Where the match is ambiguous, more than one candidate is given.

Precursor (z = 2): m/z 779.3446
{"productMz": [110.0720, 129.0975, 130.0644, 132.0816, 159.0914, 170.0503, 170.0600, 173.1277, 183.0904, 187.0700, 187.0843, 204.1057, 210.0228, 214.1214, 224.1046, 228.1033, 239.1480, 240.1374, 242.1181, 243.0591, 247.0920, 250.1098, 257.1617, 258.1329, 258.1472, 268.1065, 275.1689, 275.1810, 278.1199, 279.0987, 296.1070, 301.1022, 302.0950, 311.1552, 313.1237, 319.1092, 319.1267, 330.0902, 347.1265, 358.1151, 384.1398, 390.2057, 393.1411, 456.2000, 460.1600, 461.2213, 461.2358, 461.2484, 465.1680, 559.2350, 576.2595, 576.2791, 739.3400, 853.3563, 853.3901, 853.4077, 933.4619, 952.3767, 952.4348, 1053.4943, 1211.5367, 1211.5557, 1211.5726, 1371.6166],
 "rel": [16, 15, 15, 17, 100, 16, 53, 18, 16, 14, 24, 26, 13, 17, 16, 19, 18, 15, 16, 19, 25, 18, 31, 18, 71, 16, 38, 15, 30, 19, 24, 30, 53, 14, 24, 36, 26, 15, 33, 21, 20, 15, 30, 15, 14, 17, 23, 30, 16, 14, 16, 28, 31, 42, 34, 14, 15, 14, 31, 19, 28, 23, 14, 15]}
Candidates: {"WC(+57.02)GTTVNYDADQK": "99%"}
PTMs: carbamidomethylation on C2
Formula: C66H96N18O24S
Calculated monoisotopic mass: 1556.6566 Da
Bonds covered: 10 of 12
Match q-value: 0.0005
From protein: Fibronectin (LOC121393057, A0A1L8EWN9)
Position in protein: 443-455
Precursor neutral mass: 1556.675 Da
Residues whose order the peaks leave open: G3-T4, Q12-K13
Peak assignments: 159.09 [immonium W]; 258.15 [y(2)-NH3]; 302.10 [internal DAD]; 853.36 [y(7)]; 275.17 [y(2)]; 319.11 [internal C(+57.02)GT]; 347.13 [b(2)]; 739.34 [y(6)]; 952.43 [y(8)]; 257.16 [y(2)-H2O]; 301.10 [internal C(+57.02)GT-H2O]; 393.14 [internal NYD]; 319.13 [a(2)]; 461.24 [y(4)]; 1211.56 [y(11)]; 1053.49 [y(9)]; 465.17 [internal YDAD]; 576.26 [y(5)]; 1371.62 [y(12)]; 390.21 [y(3)]; 559.24 [y(5)-NH3]

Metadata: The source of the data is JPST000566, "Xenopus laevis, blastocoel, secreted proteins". The sample derives from Xenopus laevis. The digest was prepared with trypsin.